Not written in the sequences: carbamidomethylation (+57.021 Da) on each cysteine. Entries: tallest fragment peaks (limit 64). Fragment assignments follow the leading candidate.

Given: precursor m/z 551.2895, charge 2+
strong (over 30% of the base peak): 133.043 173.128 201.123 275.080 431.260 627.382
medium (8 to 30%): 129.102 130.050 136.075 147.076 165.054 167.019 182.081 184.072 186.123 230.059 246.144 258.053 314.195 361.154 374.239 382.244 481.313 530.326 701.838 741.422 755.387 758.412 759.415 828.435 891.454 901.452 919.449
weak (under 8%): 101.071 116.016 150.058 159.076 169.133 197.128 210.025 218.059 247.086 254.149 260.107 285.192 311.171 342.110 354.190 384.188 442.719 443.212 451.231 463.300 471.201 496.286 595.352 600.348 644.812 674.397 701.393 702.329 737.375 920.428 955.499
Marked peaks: y1 147.076; y2 246.144; y3 374.239; y4 431.260; y5 530.326; y6 627.382; y6²⁺ 314.195; y7 741.422; y8 901.452; y8²⁺ 451.231; b2 201.123; b3 361.154; b9 955.499; y1-NH3 130.050; y8-NH3²⁺ 442.719; a2 173.128; internal-PV-CO 169.133; internal-GK 186.123; internal-PV 197.128; internal-CN-CO 247.086; internal-PVG 254.149; internal-VC 260.107; internal-CN 275.080; internal-VGK 285.192; internal-NPV 311.171; internal-PVGK 382.244; internal-VCNP 471.201; internal-PVGKV 481.313; Imm-Q 101.071; Imm-C(cam) 133.043
Ranked matches:
  TVCNPVGKVQ [99%]
PTMs: only the fixed ones
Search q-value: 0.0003
Source protein: Heterogeneous nuclear ribonucleoprotein L-like (HNRNPLL, Q8WVV9)
Position in protein: 187-196
Order not fixed by the main ion series: T1-V2

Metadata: Sample source (organism): Homo sapiens. The sample: material: prefrontal cortex, sarkosyl-insoluble filament extract; clinical group: FTLD-TDP type C; extract: sarkosyl-insoluble, chymotrypsin digest; fraction: 2. The proteins underwent chymotrypsin digestion. For these measurements the instrument was Q Exactive Plus and fragmentation was done by HCD.